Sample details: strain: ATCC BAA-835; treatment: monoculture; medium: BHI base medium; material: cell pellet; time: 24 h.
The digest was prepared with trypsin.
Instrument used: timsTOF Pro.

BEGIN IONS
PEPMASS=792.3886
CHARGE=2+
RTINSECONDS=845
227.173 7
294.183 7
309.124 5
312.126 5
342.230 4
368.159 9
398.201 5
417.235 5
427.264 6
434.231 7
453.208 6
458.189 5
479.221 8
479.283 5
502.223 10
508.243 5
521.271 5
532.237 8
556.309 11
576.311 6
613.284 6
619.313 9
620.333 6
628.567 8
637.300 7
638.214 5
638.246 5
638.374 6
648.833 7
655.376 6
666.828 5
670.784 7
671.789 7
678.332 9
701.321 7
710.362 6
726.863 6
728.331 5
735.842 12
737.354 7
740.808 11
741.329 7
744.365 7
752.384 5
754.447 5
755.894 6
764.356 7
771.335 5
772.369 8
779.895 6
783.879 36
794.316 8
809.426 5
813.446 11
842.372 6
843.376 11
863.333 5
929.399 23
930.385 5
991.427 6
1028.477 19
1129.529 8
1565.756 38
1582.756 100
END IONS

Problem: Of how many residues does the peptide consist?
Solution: A total of 14 residues.

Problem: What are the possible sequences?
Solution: ILNNTVSESM(ox)NAFK
Reliability: near certain

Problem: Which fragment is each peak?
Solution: 294.183 (y_2); 842.372 (y_7); 929.399 (y_8); 1028.477 (y_9); 1129.529 (y_10); 735.842 (y_13++); 227.173 (b_2); 556.309 (b_5); 655.376 (b_6); 613.284 (y_11-H2O++); 670.784 (y_12-NH3++); 783.879 (precursor-NH3++)